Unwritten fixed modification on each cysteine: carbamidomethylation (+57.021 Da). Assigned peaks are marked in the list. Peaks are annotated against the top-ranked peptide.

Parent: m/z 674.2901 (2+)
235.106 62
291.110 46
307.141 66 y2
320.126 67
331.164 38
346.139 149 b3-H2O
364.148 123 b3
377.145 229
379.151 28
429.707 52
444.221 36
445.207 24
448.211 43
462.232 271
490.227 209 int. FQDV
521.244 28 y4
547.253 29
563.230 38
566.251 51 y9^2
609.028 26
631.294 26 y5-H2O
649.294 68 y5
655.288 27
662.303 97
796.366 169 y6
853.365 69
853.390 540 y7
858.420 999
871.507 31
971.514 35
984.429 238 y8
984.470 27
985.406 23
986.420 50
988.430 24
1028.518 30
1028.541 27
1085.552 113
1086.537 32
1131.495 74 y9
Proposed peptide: DTFMGFQDVCK
Conf.: very high, 99%
Alternative assignments: -
Modified residues: only the fixed ones | Chemical formula: C58H86N14O19S2 | Precursor error: +1.6 ppm | Intensity explained: 40% | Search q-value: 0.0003 | Neutral mass: 1346.566 Da

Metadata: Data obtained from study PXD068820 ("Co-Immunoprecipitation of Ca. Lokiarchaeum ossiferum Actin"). Sample: Candidatus Lokiarchaeum ossiferum. Sample details: material: formaldehyde-crosslinked cell lysate; treatment: anti-Lokiactin antibody pull-down; extract: immunoprecipitation, on-bead digest. Peptides were produced with trypsin as the protease. Spectra were acquired on timsTOF HT.